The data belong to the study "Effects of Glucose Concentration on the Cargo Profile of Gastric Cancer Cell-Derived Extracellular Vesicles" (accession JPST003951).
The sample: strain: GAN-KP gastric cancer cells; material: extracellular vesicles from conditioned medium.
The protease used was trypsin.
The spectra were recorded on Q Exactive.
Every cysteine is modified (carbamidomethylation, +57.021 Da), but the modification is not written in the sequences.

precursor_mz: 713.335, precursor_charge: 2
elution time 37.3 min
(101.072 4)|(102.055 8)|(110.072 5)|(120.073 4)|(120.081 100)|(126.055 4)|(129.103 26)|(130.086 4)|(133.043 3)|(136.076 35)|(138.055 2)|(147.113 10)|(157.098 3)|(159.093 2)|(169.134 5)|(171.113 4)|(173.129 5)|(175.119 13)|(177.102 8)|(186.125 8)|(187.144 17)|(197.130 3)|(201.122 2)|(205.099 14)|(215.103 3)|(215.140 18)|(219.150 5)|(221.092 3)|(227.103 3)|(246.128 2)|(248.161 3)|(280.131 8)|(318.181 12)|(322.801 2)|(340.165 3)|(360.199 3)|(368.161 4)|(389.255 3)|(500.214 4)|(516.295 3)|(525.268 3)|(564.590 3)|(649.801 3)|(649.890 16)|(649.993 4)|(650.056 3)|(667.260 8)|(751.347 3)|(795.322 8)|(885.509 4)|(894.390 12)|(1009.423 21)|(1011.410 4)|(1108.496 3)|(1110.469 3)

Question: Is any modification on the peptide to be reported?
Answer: No modification to report.

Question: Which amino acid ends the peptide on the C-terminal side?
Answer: R = arginine.

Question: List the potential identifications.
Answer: {"LGFVDVQNCMSR": "confident, 99%"}

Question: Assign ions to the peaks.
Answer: 101.072 -> imm. Q | 120.081 -> imm. F | 133.043 -> imm. C(cam) | 171.113 -> b2 | 175.119 -> y1 | 318.181 -> b3 | 667.260 -> y5 | 795.322 -> y6 | 894.390 -> y7 | 1009.423 -> y8 | 1108.496 -> y9

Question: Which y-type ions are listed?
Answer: y1, y5, y6, y7, y8 and y9.